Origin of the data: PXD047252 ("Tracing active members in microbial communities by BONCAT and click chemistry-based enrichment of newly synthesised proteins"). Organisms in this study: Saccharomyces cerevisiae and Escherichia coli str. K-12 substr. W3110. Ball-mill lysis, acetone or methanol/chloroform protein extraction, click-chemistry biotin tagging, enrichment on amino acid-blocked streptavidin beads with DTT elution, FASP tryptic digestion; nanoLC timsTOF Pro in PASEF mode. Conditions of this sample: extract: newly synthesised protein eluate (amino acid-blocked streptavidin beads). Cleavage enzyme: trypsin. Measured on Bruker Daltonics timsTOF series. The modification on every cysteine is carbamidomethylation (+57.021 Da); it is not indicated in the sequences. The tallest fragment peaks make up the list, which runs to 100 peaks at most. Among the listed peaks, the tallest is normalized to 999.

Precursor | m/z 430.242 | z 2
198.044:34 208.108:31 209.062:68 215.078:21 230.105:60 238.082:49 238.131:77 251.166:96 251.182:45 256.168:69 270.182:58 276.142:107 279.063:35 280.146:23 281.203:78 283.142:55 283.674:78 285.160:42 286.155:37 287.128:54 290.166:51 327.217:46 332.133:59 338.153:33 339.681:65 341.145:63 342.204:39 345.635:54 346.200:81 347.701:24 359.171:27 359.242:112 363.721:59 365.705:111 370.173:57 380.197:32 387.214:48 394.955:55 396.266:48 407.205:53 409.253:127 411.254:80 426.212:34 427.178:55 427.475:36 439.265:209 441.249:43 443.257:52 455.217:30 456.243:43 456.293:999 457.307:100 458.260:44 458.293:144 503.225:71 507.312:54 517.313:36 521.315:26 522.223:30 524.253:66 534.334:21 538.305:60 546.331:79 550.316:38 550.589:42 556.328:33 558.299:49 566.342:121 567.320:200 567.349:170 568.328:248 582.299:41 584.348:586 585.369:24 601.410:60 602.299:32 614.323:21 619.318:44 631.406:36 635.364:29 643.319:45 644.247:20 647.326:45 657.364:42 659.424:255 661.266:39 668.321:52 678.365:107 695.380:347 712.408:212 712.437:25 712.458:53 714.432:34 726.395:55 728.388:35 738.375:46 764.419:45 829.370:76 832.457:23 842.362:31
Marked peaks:
359.242,y3 +ALR
456.293,y4 +P
584.348,y5 +Q
712.408,y6 +Q
439.265,y4-NH3
567.320,y5-NH3
695.380,y6-NH3
Peptide matches:
  FQQPALR | secure, 98%
Matched intensity: 33%; Bond coverage: 4 of 6; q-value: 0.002; Protein: Galactokinase (galK, P0A6T4); Observed mass: 858.469 Da; Order not shown by the fragments: A5-R7